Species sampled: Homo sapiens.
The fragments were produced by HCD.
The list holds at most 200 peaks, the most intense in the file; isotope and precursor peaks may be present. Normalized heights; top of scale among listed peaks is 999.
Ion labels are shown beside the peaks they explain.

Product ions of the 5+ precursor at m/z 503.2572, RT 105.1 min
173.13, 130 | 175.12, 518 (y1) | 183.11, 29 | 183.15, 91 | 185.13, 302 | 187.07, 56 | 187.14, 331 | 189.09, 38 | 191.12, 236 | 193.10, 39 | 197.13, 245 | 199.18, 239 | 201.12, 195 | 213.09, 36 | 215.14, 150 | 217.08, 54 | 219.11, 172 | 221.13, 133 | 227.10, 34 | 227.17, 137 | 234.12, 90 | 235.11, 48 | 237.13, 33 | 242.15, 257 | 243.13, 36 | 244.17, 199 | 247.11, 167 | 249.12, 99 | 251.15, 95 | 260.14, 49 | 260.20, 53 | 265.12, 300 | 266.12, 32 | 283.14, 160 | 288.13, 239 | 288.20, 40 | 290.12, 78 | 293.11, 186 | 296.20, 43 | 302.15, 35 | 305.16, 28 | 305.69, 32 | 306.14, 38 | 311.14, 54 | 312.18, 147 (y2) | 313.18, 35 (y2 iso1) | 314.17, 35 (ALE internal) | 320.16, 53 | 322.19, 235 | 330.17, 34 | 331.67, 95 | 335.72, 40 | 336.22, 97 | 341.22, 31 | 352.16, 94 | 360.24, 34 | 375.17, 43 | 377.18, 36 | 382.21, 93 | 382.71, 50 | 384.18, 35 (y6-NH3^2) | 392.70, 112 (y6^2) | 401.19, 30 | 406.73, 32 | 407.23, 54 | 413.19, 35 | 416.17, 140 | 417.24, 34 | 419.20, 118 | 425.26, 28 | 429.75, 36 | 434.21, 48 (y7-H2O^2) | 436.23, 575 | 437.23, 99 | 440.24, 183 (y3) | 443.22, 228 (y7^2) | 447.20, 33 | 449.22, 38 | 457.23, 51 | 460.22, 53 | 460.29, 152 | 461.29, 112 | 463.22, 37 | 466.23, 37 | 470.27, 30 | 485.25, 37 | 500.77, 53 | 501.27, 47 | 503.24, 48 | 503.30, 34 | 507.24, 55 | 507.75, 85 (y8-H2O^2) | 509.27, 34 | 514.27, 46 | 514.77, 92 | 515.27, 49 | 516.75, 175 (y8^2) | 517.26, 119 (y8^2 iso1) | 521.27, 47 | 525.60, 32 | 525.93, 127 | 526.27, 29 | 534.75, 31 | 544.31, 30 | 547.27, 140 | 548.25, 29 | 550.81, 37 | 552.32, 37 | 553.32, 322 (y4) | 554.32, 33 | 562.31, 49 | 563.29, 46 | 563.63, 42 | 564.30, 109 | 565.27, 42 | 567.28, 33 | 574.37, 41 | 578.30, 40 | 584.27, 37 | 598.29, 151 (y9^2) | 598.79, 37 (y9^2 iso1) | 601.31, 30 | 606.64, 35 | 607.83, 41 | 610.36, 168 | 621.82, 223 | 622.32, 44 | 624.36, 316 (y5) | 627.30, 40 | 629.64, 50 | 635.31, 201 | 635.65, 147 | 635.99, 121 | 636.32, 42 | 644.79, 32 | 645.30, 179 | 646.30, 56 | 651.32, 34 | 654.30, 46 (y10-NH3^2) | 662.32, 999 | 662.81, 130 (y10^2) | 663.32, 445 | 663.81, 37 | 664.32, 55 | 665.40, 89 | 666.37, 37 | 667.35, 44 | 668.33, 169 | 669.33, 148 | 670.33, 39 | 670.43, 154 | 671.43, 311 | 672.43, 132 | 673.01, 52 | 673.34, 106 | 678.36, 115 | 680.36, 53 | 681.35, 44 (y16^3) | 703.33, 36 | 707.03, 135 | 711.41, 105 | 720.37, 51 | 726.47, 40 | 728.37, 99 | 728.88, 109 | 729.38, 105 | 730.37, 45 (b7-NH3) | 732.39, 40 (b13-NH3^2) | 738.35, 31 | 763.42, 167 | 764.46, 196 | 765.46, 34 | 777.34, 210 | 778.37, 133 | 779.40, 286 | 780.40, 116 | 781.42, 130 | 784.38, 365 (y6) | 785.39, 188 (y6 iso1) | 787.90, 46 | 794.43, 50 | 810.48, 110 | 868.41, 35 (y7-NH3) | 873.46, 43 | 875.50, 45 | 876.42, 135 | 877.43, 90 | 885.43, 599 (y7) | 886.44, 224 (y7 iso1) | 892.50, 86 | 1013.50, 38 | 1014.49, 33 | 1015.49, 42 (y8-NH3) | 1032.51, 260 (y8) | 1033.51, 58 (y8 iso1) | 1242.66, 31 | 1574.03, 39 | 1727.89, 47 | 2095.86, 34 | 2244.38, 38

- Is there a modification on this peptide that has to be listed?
  Yes. Reportable: carbamidomethylation on C16.

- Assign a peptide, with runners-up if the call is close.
  1. GKAVDYIEKALEYFTC[+57.0215]ALQHR (confidence 99%)

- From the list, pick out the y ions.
  y1, y2, y3, y4, y5, y6, y7, y8, y9, y10 and y16.

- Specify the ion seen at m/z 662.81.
  At m/z 662.81 the ion is y10^2, which denotes the last 10 residues (EYFTCALQHR), charge 2+.

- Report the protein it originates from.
  Superkiller complex protein 3 (SKIC3, Q6PGP7), residues 690 to 710.

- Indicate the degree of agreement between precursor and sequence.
  Calculated m/z: 503.2589; error: -3.3 ppm.